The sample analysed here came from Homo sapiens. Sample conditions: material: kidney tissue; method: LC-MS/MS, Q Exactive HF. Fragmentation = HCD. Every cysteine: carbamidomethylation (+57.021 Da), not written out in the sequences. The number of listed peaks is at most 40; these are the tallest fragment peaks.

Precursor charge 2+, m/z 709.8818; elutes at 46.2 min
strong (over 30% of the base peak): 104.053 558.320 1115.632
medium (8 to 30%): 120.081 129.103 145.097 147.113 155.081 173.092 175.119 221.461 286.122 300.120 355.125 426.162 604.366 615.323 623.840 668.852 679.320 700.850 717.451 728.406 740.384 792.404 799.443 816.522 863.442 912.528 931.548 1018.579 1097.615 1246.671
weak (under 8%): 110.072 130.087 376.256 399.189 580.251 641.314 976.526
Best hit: ATMPSDVLEVTKK - 99%
Modified residues: none; Molecular formula: C61H107N15O21S; Explained intensity: 70%; Cleavages seen: 9 of 12; From protein: Eukaryotic initiation factor 4A-I (EIF4A1, P60842); Residues: 214-226; Measured neutral mass: 1417.749 Da; Order not shown by the fragments: A1-T2, E9-V10, T11-K12
Annotation: imm M (104.05) | y1-H2O (129.10) | y1-NH3 (130.09) | a2 (145.10) | y1 (147.11) | b2-H2O (155.08) | b2 (173.09) | b3-H2O (286.12) | PSD internal (300.12) | y3 (376.26) | PSDV internal (399.19) | y10++ (558.32) | y5 (604.37) | y11-NH3++ (615.32) | y11++ (623.84) | PSDVLE internal (641.31) | y6 (717.45) | y7 (816.52) | y8 (931.55) | y9 (1018.58) | y10-H2O (1097.62) | y10 (1115.63) | y11 (1246.67)
Probable second peptide in the scan: QENALAIVNSGM(+15.99)R/2 at m/z 709.86, with y1 (175.12) | y5 (580.25) | y6 (679.32) | y7 (792.40) | y8 (863.44) | y9 (976.53)